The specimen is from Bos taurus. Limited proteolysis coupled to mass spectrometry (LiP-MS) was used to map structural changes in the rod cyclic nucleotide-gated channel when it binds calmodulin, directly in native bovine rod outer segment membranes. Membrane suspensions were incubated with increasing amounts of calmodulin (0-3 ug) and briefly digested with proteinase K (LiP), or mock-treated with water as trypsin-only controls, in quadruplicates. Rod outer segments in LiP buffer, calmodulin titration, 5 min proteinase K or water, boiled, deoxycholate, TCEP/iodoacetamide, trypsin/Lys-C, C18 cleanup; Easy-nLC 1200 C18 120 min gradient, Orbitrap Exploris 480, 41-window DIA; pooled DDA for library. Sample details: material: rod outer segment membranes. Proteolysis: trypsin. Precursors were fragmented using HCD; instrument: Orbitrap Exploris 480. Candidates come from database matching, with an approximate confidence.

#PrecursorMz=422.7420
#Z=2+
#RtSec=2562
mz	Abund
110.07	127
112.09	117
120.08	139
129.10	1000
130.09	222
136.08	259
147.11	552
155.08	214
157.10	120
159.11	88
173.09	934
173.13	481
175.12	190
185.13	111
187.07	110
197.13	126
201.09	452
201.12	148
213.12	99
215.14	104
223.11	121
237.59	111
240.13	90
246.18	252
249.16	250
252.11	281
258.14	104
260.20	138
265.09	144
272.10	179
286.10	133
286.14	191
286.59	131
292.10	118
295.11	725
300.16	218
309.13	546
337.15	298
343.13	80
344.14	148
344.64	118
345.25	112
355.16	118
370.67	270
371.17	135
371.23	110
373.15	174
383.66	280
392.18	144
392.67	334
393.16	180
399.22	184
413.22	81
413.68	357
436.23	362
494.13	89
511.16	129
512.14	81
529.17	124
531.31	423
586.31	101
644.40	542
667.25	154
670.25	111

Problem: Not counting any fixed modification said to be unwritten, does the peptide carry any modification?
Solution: Negative.

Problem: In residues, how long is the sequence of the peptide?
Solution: Residue count: 8.

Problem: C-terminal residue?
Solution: K, that is, lysine.

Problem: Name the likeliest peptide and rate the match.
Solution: AELGEVVK, probability 0.99

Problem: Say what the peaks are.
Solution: y1-H2O (129.10), a2 (173.09), y1 (147.11), y6 (644.40), b2 (201.09), y5 (531.31), y2 (246.18), y1-NH3 (130.09), ELG internal (300.16), GEV internal (286.14), LGEV internal (399.22), y3 (345.25)

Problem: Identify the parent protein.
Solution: Ketimine reductase mu-crystallin (CRYM, Q2KHX6), residues 270 to 277.

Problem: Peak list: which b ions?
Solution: b2.

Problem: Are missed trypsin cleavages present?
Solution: The peptide contains none.

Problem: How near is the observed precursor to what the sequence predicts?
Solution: Since the calculated m/z is 422.7424, the error works out to -0.9 ppm.